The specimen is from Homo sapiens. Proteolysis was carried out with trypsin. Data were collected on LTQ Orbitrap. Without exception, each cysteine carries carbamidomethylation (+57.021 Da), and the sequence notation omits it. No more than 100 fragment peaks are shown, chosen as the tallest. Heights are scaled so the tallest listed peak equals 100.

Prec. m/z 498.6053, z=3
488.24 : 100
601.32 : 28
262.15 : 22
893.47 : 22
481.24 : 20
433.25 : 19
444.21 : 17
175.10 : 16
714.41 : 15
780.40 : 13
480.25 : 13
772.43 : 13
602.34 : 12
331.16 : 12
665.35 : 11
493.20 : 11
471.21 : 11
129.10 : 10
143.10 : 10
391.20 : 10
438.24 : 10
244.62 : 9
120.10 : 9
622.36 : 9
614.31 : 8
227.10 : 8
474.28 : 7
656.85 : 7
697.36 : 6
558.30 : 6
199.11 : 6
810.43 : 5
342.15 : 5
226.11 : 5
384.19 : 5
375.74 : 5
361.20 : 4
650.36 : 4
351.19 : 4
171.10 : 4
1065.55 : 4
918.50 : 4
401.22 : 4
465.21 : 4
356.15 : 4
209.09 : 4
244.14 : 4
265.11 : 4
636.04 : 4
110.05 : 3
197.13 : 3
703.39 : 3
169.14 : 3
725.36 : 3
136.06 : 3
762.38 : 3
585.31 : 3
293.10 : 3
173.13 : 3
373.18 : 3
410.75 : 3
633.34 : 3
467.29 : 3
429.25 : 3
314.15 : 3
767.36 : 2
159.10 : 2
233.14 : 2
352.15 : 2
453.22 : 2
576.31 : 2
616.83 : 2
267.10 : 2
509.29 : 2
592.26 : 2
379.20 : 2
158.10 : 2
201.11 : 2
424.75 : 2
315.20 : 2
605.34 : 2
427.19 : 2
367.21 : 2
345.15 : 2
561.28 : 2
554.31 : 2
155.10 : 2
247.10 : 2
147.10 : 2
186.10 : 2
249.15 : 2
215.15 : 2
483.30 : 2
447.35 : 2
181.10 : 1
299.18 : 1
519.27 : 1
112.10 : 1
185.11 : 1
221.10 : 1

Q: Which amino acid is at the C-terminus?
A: Arginine, symbol R.

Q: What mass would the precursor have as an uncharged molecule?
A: Using (m/z − 1.00728) × 3, the mass is 1492.794 Da.

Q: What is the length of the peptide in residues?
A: 13 residues in total.

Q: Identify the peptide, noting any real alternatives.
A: DKGKFGFLLPESR - very strong

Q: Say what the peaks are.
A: {"262.15": "y2", "391.20": "y3", "488.24": "y4", "244.62": "y4^2", "601.32": "y5", "714.41": "y6", "918.50": "y8", "1065.55": "y9", "429.25": "b4", "576.31": "b5", "633.34": "b6", "780.40": "b7", "893.47": "b8", "616.83": "b11^2", "244.14": "y2-18", "373.18": "y3-18", "471.21": "y4-17", "227.10": "b2-17", "558.30": "b5-18", "762.38": "b7-18", "438.24": "b8-18^2", "480.25": "internal KFGF"}

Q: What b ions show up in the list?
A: b4, b5, b6, b7, b8 and b11.